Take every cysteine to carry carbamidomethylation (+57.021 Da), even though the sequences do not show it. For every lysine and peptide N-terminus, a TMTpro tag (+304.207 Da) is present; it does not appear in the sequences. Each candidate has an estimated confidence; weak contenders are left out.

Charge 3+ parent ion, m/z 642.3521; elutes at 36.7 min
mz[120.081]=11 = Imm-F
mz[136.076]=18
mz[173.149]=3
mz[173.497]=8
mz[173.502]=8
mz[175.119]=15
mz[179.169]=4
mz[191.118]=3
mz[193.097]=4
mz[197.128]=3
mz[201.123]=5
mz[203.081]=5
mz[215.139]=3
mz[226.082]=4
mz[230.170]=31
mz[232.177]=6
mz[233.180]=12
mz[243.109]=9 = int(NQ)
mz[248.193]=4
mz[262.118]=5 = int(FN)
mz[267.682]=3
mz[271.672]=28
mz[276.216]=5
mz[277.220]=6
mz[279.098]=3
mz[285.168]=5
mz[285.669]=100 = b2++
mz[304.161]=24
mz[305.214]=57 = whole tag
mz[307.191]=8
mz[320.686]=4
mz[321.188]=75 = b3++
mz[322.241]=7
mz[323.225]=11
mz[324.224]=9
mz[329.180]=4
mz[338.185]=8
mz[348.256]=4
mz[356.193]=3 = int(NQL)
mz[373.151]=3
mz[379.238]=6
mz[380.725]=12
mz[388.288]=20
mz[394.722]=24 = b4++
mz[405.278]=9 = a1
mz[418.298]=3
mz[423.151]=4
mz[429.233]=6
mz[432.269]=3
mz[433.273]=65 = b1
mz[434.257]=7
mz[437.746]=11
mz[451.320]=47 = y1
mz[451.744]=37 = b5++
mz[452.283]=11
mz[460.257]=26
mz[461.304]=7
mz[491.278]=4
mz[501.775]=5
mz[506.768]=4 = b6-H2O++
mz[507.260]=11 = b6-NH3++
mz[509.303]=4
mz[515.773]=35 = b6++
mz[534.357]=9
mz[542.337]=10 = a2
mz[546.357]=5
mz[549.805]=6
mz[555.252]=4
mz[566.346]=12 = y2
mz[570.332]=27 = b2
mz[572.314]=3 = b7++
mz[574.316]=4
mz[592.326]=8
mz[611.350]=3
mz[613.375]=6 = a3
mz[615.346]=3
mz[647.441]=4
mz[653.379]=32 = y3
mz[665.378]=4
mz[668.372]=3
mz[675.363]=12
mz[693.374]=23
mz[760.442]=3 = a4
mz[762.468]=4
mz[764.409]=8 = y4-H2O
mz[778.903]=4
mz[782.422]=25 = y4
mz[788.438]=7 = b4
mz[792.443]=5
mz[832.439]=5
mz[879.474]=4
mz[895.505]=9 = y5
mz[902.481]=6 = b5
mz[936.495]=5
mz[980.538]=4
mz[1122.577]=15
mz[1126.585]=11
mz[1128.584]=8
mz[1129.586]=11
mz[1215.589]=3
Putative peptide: QHAFNQLESDK, probability 0.99
Mods: only the fixed ones; Elemental formula: C72[13C]14H135N19[15N]4O26; Theoretical neutral mass: 1924.0300 Da; Intensity explained: 53%; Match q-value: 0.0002

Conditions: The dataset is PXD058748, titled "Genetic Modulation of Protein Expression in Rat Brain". Material from Rattus norvegicus was analysed. Proteins were cut into peptides with trypsin. For these measurements the instrument was Orbitrap Fusion and fragmentation was done by HCD.